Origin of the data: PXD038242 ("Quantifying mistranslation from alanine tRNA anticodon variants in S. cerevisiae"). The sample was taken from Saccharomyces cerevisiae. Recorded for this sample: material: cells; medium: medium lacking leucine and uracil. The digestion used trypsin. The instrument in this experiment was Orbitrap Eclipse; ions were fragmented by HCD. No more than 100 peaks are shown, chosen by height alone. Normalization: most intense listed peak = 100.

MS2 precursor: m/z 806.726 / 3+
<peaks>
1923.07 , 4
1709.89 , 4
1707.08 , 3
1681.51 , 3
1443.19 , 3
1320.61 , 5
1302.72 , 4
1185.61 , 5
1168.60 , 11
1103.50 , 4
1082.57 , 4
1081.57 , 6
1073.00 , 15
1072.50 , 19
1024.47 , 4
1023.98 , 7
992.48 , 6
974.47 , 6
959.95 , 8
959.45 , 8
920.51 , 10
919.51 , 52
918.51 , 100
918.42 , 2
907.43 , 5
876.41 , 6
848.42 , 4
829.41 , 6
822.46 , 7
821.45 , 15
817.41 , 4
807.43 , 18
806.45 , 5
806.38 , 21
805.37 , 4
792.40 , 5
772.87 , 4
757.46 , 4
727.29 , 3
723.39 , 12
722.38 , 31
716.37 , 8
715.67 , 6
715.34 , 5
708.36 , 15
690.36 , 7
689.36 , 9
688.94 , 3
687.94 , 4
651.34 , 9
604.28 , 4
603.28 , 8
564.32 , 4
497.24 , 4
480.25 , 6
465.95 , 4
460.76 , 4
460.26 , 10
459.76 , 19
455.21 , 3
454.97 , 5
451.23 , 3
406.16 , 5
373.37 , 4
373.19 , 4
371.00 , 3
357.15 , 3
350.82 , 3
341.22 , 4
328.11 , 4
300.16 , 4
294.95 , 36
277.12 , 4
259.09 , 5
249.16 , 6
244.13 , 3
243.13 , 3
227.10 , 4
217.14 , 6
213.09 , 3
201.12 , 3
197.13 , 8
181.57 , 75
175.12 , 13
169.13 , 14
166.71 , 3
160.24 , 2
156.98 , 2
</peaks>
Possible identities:
1. LMQTEIFEEESYPVASLFER: 0.99
Molecular formula: C109H164N24O36S
Monoisotopic mass: 2417.1461 Da
Share of listed intensity explained: 49%
Bonds covered: 13 of 19
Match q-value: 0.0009
Source protein: DNA replication licensing factor MCM3 (MCM3, P24279)
Neutral mass: 2417.156 Da
Residues the ladder does not order: L1-Q3, T4-E5, F7-E8, F18-E19
Explained peaks: 169.13 is int(PV-CO) | 175.12 is y1+ | 197.13 is int(PV) | 201.12 is int(SL) | 217.14 is a2+ | 243.13 is int(EI) | 259.09 is int(EE) | 277.12 is int(FE) | 373.19 is b3+ | 406.16 is int(FEE) | 451.23 is y3+ | 459.76 is y8++ | 460.26 is y8++ M+1 | 460.76 is y8++ M+2 | 564.32 is y4+ | 603.28 is b5+ | 604.28 is b5+ M+1 | 651.34 is y5+ | 716.37 is b6+ | 722.38 is y6+ | 723.39 is y6+ M+1 | 821.45 is y7+ | 822.46 is y7+ M+1 | 918.51 is y8+ | 919.51 is y8+ M+1 | 920.51 is y8+ M+2 | 974.47 is b8-H2O+ | 992.48 is b8+ | 1081.57 is y9+ | 1082.57 is y9+ M+1 | 1103.50 is b9-H2O+ | 1168.60 is y10+